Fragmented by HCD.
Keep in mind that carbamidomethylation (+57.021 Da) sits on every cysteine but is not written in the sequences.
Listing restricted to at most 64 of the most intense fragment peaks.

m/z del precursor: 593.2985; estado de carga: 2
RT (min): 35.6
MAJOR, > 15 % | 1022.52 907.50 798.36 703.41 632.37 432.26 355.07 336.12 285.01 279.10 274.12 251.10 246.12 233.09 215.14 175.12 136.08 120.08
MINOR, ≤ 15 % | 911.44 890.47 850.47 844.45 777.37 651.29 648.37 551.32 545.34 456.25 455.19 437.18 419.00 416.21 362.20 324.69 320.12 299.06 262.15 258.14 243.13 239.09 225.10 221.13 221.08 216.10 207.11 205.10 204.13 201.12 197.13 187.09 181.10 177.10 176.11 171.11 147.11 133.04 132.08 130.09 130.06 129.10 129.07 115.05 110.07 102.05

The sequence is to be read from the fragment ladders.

Neutral precursor mass: 1184.582 Da, from m/z 593.2985 at charge 2+.

y series from the C-terminal end, starting value H2O + H+ (19.018):
y1 175.12: +156.10 = R
y2 262.15: +87.03 = S
y4 432.26: +170.11 = a gap (could be A + V, or G + L/I, in either order)
y5 545.34: +113.08 = L/I
y6 632.37: +87.03 = S
y7 703.41: +71.04 = A
y8 850.47: +147.06 = F
y9 907.50: +57.03 = G
y10 1022.52: +115.02 = D
Last y ion to whole peptide (MH+): 163.07 = Y

b ions: N-terminus first, starting mass one proton (1.007):
b2 279.10: +278.09 = a gap (could be D + Y, or F + M, or M + M(+15.99), in either order)
b3 336.12: +57.02 = G

Sequence with mass gaps: YDGFASL[170.11 Da]SR. L stands for leucine or isoleucine, which have the same mass.

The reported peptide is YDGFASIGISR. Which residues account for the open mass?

Gap 170.11 -> GI (170.106)
Peptide mass: 1184.583 Da (calculated).

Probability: 0.99
Marked peaks: 175.12 is y1 | 262.15 is y2 | 432.26 is y4 | 545.34 is y5 | 632.37 is y6 | 703.41 is y7 | 850.47 is y8 | 907.50 is y9 | 1022.52 is y10 | 279.10 is b2 | 336.12 is b3 | 890.47 is y9-NH3 | 251.10 is a2 | 171.11 is internal IG | 177.10 is internal GF-CO | 201.12 is internal SI | 205.10 is internal GF | 258.14 is internal SIG | 320.12 is internal DGF | 120.08 is imm. F | 136.08 is imm. Y